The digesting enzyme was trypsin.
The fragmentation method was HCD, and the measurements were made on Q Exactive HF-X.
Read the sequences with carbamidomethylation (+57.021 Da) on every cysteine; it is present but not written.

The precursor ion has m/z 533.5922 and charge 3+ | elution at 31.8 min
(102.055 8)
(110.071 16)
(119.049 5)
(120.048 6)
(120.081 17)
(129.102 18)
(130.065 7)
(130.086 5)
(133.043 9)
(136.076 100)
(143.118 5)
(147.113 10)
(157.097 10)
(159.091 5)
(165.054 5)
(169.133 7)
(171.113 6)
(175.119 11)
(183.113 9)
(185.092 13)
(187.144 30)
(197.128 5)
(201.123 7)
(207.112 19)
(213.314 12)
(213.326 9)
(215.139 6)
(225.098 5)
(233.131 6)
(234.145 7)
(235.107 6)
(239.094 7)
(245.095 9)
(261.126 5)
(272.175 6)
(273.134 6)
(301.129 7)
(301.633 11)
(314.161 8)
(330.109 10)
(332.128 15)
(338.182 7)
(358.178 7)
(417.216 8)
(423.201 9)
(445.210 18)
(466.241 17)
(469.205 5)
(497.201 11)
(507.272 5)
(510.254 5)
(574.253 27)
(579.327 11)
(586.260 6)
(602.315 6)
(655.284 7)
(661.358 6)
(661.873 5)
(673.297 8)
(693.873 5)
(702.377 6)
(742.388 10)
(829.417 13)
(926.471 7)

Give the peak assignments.
| m/z | ion |
|---|---|
| 175.119 | y1 +R |
| 466.241 | y3 +YQ |
| 579.327 | y4 +L |
| 742.388 | y5 +Y |
| 829.417 | y6 +S |
| 926.471 | y7 +P |
| 301.129 | b2 +HY |
| 586.260 | b5 +DGL |
| 673.297 | b6 +S |
| 655.284 | b6-H2O |
| 273.134 | a2 |
| 110.071 | immonium H |
| 136.076 | immonium Y |

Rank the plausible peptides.
- HYDGLSPSYLYQR (99%)

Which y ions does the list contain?
y1, y3, y4, y5, y6 and y7.

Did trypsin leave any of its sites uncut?
No, none.